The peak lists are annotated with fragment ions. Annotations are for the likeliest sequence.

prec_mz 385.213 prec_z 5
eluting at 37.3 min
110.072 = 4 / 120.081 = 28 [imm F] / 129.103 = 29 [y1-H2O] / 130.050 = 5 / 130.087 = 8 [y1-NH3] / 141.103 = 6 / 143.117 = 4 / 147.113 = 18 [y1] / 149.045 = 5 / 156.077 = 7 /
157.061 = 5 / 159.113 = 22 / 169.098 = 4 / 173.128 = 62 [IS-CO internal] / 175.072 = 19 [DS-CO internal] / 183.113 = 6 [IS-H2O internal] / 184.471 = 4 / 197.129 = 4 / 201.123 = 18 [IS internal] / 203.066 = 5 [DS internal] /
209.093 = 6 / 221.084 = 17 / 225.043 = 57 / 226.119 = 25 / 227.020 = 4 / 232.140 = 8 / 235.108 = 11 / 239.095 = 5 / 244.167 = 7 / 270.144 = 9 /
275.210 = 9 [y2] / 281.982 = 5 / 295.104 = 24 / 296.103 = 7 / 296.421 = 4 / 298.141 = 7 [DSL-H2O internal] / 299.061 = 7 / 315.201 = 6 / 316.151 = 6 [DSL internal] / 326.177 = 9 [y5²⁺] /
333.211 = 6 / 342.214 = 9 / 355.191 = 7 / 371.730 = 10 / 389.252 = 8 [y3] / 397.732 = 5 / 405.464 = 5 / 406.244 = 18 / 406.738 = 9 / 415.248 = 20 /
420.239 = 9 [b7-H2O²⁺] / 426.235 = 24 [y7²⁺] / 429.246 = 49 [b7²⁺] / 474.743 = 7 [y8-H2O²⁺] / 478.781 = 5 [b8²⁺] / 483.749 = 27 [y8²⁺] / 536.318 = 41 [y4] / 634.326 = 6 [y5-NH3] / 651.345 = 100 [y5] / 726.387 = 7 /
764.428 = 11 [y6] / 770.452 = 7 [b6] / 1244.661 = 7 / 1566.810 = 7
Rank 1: RKKDEISVDSLDFNKK
Confidence: 99%
Other possibilities: nothing close
Mods: none
Formula: C83H140N24O28
Calculated monoisotopic mass: 1921.0269 Da
Intensity explained: 57%
Cleavages seen: 10 of 15
Protein: Serine/threonine-protein phosphatase 2A 55 kDa regulatory subunit B alpha isoform (PPP2R2A, P63151)
Residues: 403-418
Organism: Homo sapiens
Neutral mass: 1921.029 Da
Order not fixed by the main ion series: R1-I6

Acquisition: Species: Homo sapiens. enzyme=trypsin. The fragmentation method was HCD.